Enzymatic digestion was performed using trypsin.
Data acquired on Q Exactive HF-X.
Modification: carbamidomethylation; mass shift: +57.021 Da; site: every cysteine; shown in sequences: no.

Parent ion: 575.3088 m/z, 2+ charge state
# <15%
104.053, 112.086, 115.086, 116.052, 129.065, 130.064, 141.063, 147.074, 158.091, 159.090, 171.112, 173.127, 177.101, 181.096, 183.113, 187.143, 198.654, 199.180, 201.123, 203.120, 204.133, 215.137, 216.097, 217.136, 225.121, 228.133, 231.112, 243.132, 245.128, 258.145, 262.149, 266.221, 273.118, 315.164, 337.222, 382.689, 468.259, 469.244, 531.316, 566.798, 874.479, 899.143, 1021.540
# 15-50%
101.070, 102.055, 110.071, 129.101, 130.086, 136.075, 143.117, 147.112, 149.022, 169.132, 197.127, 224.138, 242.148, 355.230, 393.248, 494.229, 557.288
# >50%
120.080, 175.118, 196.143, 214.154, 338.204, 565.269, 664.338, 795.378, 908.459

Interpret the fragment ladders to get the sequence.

The 2+ precursor at m/z 575.3088 corresponds to a neutral mass of 1148.603 Da.

Starting from water plus a proton (19.018), the y series reads from the C-terminus:
y1 175.118: +156.100 = R
y? 494.229: +319.111 = a gap (residues unknown)
y? 565.269: +71.040 = A
y? 664.338: +99.069 = V
y? 795.378: +131.040 = M
y? 908.459: +113.081 = L/I
y? 1021.540: +113.081 = L/I
From the final y ion to the full peptide (MH+): 128.07 = Q

Start at 1.007 (a proton) and follow the b series from the N-terminus:
b2 242.148: +241.141 = a gap that could be L/I + Q
b3 355.230: +113.082 = L/I

That gives QLLMVA<gap 319.111>R; these steps do not settle the rest. Leu and Ile weigh the same, so both are written L.

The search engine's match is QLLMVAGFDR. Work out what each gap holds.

319.111: GFD, 319.117 by calculation
The whole peptide comes to 1148.601 Da, against 1148.603 measured.

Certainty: 0.99
Identified fragments:
- 101.070: a1
- 104.053: immonium M
- 112.086: immonium R-NH3
- 120.080: immonium F
- 129.065: internal AG
- 143.117: internal VA-CO
- 158.091: y1-NH3
- 171.112: internal VA
- 175.118: y1
- 214.154: a2
- 217.136: internal LM-CO
- 224.138: b2-H2O
- 225.121: b2-NH3
- 228.133: internal VAG
- 242.148: b2
- 245.128: internal LM
- 273.118: y2-NH3
- 337.222: b3-H2O
- 338.204: b3-NH3
- 355.230: b3
- 468.259: b4-H2O
- 469.244: b4-NH3
- 494.229: y4
- 565.269: y5
- 566.798: precursor-NH3++
- 664.338: y6
- 795.378: y7
- 908.459: y8
- 1021.540: y9